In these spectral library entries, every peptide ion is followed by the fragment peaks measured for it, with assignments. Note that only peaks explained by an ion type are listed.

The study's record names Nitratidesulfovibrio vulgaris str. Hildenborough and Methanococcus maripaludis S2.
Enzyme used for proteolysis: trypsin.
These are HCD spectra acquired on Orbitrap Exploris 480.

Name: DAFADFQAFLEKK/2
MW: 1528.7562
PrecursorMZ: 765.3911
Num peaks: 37
120.081 100 immonium F
129.103 17 y1-H2O
147.113 9 y1
159.077 18 a2
187.072 20 b2
191.119 7 internal AF-CO
219.114 10 internal AF
275.209 16 y2
316.131 3 b3-H2O
334.141 58 b3
386.241 5 y3-H2O
404.252 9 y3
405.179 12 b4
462.197 5 internal ADFQ
505.791 6 y8++
517.337 14 y4
520.206 11 b5
563.303 9 y9++
598.821 16 y10++
664.406 15 y5
667.274 4 b6
672.357 29 y11++
707.873 5 y12++
735.443 25 y6
756.379 4 parent-H2O++
846.477 9 y7-NH3
863.501 21 y7
866.367 4 b8
1010.572 34 y8
1013.445 3 b9
1107.579 4 y9-H2O
1108.574 4 y9-NH3
1125.600 59 y9
1178.621 3 y10-H2O
1179.623 3 y10-H2O iso1
1196.635 54 y10
1343.713 10 y11
Confidence: near certain, 99%